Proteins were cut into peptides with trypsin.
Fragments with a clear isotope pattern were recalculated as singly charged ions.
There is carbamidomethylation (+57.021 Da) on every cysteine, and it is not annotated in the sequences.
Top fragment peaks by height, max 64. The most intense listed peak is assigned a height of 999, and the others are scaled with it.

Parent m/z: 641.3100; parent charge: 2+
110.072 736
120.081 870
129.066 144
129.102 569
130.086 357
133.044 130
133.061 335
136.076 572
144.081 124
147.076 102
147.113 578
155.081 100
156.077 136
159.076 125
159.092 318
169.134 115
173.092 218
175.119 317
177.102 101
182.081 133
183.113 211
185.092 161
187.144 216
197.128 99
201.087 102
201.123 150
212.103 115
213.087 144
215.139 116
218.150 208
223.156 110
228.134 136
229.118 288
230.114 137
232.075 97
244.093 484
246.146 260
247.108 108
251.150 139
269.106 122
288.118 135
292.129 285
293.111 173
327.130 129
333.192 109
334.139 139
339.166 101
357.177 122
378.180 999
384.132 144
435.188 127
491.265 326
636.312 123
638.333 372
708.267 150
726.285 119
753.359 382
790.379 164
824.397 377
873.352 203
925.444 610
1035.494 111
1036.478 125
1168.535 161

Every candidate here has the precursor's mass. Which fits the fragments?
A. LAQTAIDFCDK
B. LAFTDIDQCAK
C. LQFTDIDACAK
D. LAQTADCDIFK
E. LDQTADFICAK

Option E. Tally of matched b and y ions: 2 for A, 4 for B, 5 for C, 2 for D and 11 for E.

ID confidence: 99%
Ions assigned: 120.081 (immonium F), 129.102 (y(1)-H2O), 130.086 (y(1)-NH3), 133.044 (immonium C(cam)), 147.113 (y(1)), 155.081 (TA-H2O internal), 173.092 (TA internal), 201.123 (a(2)), 212.103 (QT-H2O internal), 218.150 (y(2)), 229.118 (b(2)), 230.114 (QT internal), 232.075 (CA internal), 244.093 (DQ internal), 288.118 (TAD internal), 334.139 (ADF internal), 339.166 (b(3)-H2O), 357.177 (b(3)), 378.180 (y(3)), 435.188 (TADF internal), 491.265 (y(4)), 638.333 (y(5)), 753.359 (y(6)), 824.397 (y(7)), 925.444 (y(8)), 1035.494 (y(9)-H2O), 1036.478 (y(9)-NH3), 1168.535 (y(10))